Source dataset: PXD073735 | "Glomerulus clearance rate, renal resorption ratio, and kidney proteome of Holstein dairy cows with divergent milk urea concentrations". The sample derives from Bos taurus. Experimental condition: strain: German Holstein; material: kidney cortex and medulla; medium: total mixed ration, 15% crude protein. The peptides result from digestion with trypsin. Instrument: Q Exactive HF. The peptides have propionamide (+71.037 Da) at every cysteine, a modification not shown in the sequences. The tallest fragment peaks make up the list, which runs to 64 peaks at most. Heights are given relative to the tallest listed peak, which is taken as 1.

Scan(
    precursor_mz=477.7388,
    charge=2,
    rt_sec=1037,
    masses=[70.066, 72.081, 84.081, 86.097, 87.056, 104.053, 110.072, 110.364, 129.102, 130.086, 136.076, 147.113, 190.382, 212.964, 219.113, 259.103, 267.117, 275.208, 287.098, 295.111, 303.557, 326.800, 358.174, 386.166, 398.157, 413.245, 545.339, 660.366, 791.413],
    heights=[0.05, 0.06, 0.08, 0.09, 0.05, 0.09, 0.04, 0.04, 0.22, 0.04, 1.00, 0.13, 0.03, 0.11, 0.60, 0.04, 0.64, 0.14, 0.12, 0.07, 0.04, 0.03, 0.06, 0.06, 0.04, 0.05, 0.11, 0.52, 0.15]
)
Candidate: YMDGNVKK
Confidence: almost certain
Close rivals: nothing close
Theoretical neutral mass: 953.4641 Da
Precursor mass error: -1.1 ppm
Intensity explained: 74%
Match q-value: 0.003
Organism: Bos taurus
Neutral mass: 953.463 Da
Peptide ends: one end was not made by the enzyme
Peak identities: imm Y (136.076) | a(2) (267.117) | y(6) (660.366) | y(1)-H2O (129.102) | y(7) (791.413) | y(2) (275.208) | y(1) (147.113) | internal DGN (287.098) | y(5) (545.339) | imm M (104.053) | imm K-NH3 (84.081) | b(2) (295.111) | imm V (72.081) | internal DGNV (386.166) | imm N (87.056) | y(1)-NH3 (130.086)